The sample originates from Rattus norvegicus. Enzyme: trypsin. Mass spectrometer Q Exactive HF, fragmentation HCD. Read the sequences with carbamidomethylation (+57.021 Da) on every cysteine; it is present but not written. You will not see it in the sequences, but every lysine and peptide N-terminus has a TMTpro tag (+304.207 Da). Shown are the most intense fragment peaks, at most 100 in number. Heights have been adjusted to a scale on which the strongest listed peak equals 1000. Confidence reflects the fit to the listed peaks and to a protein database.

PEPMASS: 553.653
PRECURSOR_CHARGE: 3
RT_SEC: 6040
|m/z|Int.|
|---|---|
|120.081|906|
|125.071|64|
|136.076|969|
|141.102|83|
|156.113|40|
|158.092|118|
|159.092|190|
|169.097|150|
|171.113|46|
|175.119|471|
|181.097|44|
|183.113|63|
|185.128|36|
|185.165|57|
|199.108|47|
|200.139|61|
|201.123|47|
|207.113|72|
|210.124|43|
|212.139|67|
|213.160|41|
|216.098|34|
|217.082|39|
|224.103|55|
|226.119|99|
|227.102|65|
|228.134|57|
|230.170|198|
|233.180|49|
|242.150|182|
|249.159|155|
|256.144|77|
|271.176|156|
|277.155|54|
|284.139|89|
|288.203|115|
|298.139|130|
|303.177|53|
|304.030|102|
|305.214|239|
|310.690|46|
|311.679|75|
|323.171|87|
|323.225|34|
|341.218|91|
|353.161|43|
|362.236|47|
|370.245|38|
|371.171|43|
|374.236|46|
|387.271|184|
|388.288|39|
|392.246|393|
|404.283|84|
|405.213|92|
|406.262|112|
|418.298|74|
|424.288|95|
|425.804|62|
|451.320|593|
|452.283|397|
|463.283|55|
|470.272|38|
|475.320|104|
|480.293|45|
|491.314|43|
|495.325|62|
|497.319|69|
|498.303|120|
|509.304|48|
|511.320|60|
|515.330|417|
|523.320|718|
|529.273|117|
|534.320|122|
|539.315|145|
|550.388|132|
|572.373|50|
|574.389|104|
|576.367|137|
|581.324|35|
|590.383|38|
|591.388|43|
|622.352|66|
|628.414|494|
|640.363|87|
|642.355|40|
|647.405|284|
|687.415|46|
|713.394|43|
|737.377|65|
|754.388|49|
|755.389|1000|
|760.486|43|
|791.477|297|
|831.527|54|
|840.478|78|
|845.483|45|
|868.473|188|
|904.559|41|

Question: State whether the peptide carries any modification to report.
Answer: Modifications to report: none.

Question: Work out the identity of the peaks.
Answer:
ion	m/z
y1 +R	175.119
y2 +I	288.203
y3 +V	387.271
y4 +Q	515.330
y5 +I	628.414
y6 +Y	791.477
y7 +L	904.559
b1 +S	392.246
b2 +F	539.315
b3 +T	640.363
b4 +D	755.389
b5 +L	868.473
y1-NH3	158.092
y2-NH3	271.176
y3-NH3	370.245
y4-H2O	497.319
y4-NH3	498.303
b3-H2O	622.352
b4-H2O	737.377
a2	511.320
a5	840.478
int(VI-CO)	185.165
int(QV-CO)	200.139
int(VI)	213.160
int(TD)	217.082
int(QV)	228.134
int(IQ)	242.150
int(LY-CO)	249.159
int(LY)	277.155
int(IQV)	341.218
int(YIQ)	405.213
imm F	120.081
imm Y	136.076
whole tag	305.214

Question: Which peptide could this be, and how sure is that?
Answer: SFTDLYIQVIR
Assignment confidence: 99%

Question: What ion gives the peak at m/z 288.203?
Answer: The peak at m/z 288.203 is assigned to y2, which represents the last 2 residues (IR), charge 1+.

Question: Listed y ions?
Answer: y1, y2, y3, y4, y5, y6 and y7.